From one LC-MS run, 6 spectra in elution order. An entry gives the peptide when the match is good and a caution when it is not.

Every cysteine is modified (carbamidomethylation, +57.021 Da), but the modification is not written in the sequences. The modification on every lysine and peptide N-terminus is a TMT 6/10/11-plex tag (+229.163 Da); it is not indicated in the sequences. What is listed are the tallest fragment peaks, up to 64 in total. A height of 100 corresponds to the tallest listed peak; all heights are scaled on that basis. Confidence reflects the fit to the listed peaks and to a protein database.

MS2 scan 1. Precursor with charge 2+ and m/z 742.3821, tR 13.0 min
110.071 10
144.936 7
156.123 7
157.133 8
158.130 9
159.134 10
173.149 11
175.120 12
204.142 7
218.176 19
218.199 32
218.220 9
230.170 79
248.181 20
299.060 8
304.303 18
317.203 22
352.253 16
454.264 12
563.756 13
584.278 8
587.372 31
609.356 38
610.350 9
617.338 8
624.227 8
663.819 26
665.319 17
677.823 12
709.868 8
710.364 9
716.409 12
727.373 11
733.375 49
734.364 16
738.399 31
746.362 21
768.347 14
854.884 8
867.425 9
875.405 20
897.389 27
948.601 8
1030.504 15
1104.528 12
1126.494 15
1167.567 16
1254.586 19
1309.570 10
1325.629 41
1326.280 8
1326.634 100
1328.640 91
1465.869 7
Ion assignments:
587.372,y4
738.399,y5
867.425,y6
1030.504,y7
1167.567,y8
584.278,y8^2
317.203,b1
454.264,b2
746.362,b4
897.389,b5
733.375,parent-H2O^2
110.071,imm. H
230.170,cleaved tag
Proposed peptides:
- SHYEEGPGK, carrying a sodium ion in place of a proton (+21.982 Da) at an undetermined site - high

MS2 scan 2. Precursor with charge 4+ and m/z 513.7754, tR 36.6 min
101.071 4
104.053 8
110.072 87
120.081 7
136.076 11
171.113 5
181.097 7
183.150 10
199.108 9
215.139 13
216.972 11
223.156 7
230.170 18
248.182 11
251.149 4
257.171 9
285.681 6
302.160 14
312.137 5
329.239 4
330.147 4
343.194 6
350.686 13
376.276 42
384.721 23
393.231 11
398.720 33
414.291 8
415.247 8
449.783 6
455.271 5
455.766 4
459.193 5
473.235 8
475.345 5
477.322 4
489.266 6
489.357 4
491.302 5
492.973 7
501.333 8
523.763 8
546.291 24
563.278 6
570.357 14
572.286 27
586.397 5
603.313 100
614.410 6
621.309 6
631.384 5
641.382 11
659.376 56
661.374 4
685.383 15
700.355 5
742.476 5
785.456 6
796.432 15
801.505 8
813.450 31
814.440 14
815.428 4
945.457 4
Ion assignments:
376.276,y1
257.171,y2^2
570.357,y3
285.681,y3^2
685.383,y4
343.194,y4^2
945.457,y6
473.235,y6^2
523.763,y7^2
572.286,y8^2
415.247,b2
546.291,b3
659.376,b4
796.432,b5
398.720,b5^2
563.278,y8-H2O^2
631.384,a4
171.113,internal-PT-CO
181.097,internal-PT-H2O
199.108,internal-PT
223.156,internal-LH-CO
251.149,internal-LH
312.137,internal-PTM-H2O
330.147,internal-PTM
459.193,internal-PTME
101.071,imm. Q
104.053,imm. M
110.072,imm. H
230.170,cleaved tag
Proposed peptides:
- GQMLHIPTMEN(+0.98)GHK - very high
Chemical formula: C83[13C]8H148N22[15N]2O25S2 | Mass error: +1.3 ppm | Matched intensity: 53% | Order not fixed by the main ion series: G1-Q2, M9-E10

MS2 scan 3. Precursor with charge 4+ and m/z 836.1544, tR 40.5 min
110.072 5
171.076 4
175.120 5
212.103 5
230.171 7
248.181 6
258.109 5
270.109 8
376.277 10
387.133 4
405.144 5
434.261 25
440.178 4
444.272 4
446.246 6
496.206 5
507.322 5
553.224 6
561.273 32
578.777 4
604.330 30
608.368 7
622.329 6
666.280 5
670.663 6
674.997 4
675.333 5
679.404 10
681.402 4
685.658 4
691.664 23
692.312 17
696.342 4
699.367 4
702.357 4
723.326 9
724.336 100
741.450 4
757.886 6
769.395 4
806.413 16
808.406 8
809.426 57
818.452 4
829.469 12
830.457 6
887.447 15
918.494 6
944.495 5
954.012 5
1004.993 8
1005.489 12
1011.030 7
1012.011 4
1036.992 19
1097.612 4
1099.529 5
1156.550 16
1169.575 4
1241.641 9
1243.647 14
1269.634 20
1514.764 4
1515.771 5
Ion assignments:
175.120,y1
829.469,y7
944.495,y8
1243.647,y11
622.329,y11^2
1514.764,y14
757.886,y14^2
806.413,y15^2
1036.992,y20^2
691.664,y20^3
434.261,b2
604.330,b4
887.447,b7
1099.529,b9
1156.550,b10
1269.634,b11
1004.993,y20-CH4SO^2
699.367,b5-H2O
1241.641,a11
258.109,internal-P(+15.99)GS
270.109,internal-GPD
405.144,internal-P(+15.99)GSM(+15.99)
440.178,internal-P(+15.99)GPDG
496.206,internal-P(+15.99)P(+15.99)GPD
553.224,internal-P(+15.99)P(+15.99)GPDG
110.072,imm. H
230.171,cleaved tag
1005.489,y20-CH4SO^2 iso1
1515.771,y14 iso1
Proposed peptides:
- GFP(+15.99)GP(+15.99)P(+15.99)GPDGLP(+15.99)GSM(+15.99)GPP(+15.99)GTP(+15.99)SVDHGFLVTR - low

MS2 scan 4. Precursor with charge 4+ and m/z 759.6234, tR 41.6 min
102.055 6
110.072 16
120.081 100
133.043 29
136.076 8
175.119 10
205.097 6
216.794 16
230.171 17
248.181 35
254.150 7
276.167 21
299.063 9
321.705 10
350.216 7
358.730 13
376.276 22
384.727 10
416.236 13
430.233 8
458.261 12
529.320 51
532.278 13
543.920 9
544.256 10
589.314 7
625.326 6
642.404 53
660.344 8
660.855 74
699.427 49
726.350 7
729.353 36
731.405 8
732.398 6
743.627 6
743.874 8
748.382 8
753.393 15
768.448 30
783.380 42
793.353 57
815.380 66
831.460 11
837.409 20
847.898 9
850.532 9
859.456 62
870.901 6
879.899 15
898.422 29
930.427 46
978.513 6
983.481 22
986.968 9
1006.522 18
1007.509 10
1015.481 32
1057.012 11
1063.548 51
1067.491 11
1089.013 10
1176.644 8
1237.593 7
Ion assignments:
175.119,y1
416.236,b2
529.320,b3
642.404,b4
699.427,b5
859.456,b6
1006.522,b7
1063.548,b8
831.460,a6
102.055,imm. E
110.072,imm. H
120.081,imm. F
133.043,imm. C(cam)
230.171,cleaved tag
Proposed peptides:
- GELLGCFGLTEPNHGSDP(+15.99)GSMETRAR with an M+2 precursor - low
- GELLGCFGLTEPNHGSDPGSM(+15.99)ETRAR with an M+2 precursor - very low
- GELLGCFGLTEP(+15.99)NHGSDPGSMETRAR with an M+2 precursor - very low
Same sequence; the site is what is uncertain.
From protein: Glutaryl-CoA dehydrogenase, mitochondrial (Gcdh, A6IY64)

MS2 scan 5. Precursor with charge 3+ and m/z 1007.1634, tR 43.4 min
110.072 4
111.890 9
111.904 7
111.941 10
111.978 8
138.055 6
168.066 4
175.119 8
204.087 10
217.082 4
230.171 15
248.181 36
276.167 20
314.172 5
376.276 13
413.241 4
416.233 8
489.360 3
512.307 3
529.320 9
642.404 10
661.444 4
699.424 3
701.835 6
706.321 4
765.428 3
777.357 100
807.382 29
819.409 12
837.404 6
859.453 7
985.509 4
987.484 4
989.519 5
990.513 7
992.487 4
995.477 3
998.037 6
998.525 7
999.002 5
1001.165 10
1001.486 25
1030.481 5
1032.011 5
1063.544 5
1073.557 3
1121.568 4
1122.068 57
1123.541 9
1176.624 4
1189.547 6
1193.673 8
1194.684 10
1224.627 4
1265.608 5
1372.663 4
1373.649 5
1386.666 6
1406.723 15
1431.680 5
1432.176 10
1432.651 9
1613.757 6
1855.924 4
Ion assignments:
175.119,y1
416.233,b2
529.320,b3
642.404,b4
699.424,b5
859.453,b6
1063.544,b8
1176.624,b9
1406.723,b11
1386.666,b24^2
110.072,imm. H
230.171,cleaved tag
Proposed peptides:
- GELLGCFGLTEPNHGSDPGSMETRAR with an M+2 precursor - high
Chemical formula: C123[13C]4H202N37[15N]O43S2 | Matched intensity: 15% | From protein: Glutaryl-CoA dehydrogenase, mitochondrial (Gcdh, A6IY64) | Order not fixed by the main ion series: G1-E2, F7-G8, T10-E11, P12-R24

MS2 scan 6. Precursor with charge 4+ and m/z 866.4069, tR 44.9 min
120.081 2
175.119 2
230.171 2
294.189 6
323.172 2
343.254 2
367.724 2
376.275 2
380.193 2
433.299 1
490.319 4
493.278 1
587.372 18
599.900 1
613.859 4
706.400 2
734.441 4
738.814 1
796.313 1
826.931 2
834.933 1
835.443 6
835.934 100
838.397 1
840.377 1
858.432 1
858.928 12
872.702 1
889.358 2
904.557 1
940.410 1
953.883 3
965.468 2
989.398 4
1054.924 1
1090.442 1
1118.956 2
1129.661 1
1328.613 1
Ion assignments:
376.275,y1
433.299,y2
490.319,y3
587.372,y4
294.189,y4^2
734.441,y5
367.724,y5^2
904.557,y7
1129.661,y9
613.859,y10^2
738.814,b10^2
889.358,b13^2
953.883,b14^2
989.398,b15^2
1054.924,b16^2
1090.442,b17^2
1118.956,b18^2
834.933,y15-NH3^2
840.377,b13-H3PO4^2
940.410,b15-H3PO4^2
323.172,internal-PPQ
380.193,internal-LEH
493.278,internal-PPQGL
120.081,imm. F
230.171,cleaved tag
Proposed peptides:
- GELEHS(+79.97)QQEEDGEEAMAGPPQGLFPGGK - high
Chemical formula: C139[13C]8H227N36[15N]2O54PS | Mass error: +3.8 ppm | Matched intensity: 34% | From protein: Chromogranin-A (Chga, P10354) | Order not fixed by the main ion series: G1-E10, D11-E13, P20-Q21, G22-L23

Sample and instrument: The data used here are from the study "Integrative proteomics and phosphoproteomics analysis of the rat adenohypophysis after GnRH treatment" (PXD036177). The analysed material came from Rattus norvegicus. Proteins were proteolysed with trypsin. Run on Q Exactive HF, fragmented with HCD.